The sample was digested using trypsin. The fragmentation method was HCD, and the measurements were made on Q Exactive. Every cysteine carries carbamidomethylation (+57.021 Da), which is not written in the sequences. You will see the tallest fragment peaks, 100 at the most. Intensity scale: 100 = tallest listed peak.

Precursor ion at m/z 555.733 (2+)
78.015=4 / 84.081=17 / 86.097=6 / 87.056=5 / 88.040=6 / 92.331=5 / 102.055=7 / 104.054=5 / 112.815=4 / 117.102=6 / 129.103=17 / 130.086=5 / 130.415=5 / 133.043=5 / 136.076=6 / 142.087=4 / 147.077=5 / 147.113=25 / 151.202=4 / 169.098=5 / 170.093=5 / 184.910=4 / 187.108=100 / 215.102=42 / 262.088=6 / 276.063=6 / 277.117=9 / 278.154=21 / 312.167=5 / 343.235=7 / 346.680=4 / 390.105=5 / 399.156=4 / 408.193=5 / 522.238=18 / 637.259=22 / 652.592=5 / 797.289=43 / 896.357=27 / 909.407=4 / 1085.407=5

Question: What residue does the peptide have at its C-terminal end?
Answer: The residue is lysine (K).

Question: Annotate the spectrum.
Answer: a2 = 187.108, y6 = 797.289, b2 = 215.102, y7 = 896.357, y1 = 147.113, y5 = 637.259, y4 = 522.238, y1-H2O = 129.103, immonium K-NH3 = 84.081, internal CD = 276.063, a1 = 88.040, internal CT = 262.088, y3 = 408.193, immonium N = 87.056, y1-NH3 = 130.086, internal CDN = 390.105, immonium C(cam) = 133.043, y6 2+ = 399.156

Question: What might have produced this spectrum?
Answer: DVVCDNCTK
Assignment confidence: 99%

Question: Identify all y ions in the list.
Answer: y1, y3, y4, y5, y6 and y7.